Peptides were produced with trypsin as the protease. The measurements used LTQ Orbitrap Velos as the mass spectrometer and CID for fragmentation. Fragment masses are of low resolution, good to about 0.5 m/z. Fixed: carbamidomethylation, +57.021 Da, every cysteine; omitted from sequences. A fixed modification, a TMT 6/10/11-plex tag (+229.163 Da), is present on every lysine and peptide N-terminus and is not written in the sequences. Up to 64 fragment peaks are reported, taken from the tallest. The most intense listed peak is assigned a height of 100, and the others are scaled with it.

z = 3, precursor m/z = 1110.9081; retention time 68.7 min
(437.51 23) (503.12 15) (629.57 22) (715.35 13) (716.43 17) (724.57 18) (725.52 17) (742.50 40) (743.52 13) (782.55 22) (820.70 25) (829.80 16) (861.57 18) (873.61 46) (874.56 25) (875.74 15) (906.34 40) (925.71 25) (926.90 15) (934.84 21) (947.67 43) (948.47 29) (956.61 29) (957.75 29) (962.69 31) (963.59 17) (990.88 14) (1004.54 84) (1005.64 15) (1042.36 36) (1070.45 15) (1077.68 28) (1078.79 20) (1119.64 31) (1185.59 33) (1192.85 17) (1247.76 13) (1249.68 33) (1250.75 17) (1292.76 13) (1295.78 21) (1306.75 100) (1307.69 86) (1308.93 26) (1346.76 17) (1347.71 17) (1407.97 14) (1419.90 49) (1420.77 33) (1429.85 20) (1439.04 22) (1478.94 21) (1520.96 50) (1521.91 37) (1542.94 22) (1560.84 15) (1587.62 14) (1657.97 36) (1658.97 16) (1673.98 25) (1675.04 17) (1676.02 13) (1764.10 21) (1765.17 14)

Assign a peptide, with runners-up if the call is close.
AAEQLMMDQVTILHTIGGDDTNTQAAK
Posterior probability: 0.99
Lower-ranked matches: n/a

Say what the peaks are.
437.51: b6^2; 629.57: b4 or y4-NH3; 724.57: b5-H2O or b11^2; 742.50: b5; 743.52: b5 isotope; 829.80: y14^2; 861.57: y6; 873.61: b6; 874.56: b6 isotope; 906.34: b14^2; 947.67: b15-H2O^2; 956.61: b15^2; 962.69: y7; 963.59: y7 isotope; 1004.54: b7; 1005.64: b7 isotope; 1070.45: b18^2; 1077.68: y8; 1078.79: y8 isotope; 1119.64: b8; 1247.76: b9; 1249.68: y10; 1250.75: y10 isotope; 1292.76: b22^2; 1306.75: y11; 1307.69: y11 isotope; 1346.76: b10; 1347.71: b10 isotope; 1419.90: y12; 1420.77: y12 isotope; 1429.85: b11-H2O; 1520.96: y13; 1521.91: y13 isotope; 1542.94: b12-H2O; 1560.84: b12; 1657.97: y14; 1658.97: y14 isotope; 1673.98: b13; 1675.04: b13 isotope